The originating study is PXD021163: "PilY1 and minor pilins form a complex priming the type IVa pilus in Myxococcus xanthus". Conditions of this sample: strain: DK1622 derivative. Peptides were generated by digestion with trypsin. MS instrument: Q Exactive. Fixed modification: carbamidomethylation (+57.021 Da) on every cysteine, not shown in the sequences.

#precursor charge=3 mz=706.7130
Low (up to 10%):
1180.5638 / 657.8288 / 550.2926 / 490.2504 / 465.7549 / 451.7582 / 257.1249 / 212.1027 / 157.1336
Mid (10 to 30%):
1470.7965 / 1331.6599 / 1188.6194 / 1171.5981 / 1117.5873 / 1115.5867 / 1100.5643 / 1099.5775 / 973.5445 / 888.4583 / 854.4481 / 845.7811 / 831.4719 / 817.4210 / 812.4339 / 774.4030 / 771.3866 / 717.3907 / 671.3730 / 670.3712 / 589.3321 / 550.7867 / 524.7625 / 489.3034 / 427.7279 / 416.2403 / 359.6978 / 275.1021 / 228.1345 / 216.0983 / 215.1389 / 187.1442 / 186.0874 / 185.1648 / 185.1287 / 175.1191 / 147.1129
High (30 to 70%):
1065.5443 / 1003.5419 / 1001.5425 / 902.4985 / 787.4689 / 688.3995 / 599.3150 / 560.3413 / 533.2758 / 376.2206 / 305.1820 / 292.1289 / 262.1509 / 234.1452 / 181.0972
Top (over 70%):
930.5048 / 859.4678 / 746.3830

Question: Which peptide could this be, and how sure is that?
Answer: LDRVDFIAANTDVQALAASK (prob. 0.99)

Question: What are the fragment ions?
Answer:
| m/z | ion |
|---|---|
| 147.1129 | y1 |
| 157.1336 | internal IA-CO |
| 185.1287 | internal IA |
| 186.0874 | internal AN |
| 216.0983 | internal NT |
| 228.1345 | internal VQ |
| 234.1452 | y2 |
| 257.1249 | internal AAN |
| 305.1820 | y3 |
| 376.2206 | y4 |
| 465.7549 | b8 2+ |
| 489.3034 | y5 |
| 550.2926 | y11-H2O 2+ |
| 550.7867 | y11-NH3 2+ |
| 560.3413 | y6 |
| 599.3150 | b5 |
| 671.3730 | y7-NH3 |
| 688.3995 | y7 |
| 746.3830 | b6 |
| 771.3866 | b14-NH3 2+ |
| 787.4689 | y8 |
| 831.4719 | a7 |
| 859.4678 | b7 |
| 902.4985 | y9 |
| 930.5048 | b8 |
| 973.5445 | a9 |
| 1001.5425 | b9 |
| 1003.5419 | y10 |
| 1099.5775 | y11-H2O |
| 1100.5643 | y11-NH3 |
| 1115.5867 | b10 |
| 1117.5873 | y11 |
| 1171.5981 | y12-NH3 |
| 1188.6194 | y12 |
| 1331.6599 | b12 |
Probably co-isolated: YQTLADRPLQVTLFDPNHQVVESR [z=4] - y1 175.1191, y2 262.1509, b2 292.1289, y5 589.3321, y6 717.3907, y7 854.4481, y9 1065.5443, y10 1180.5638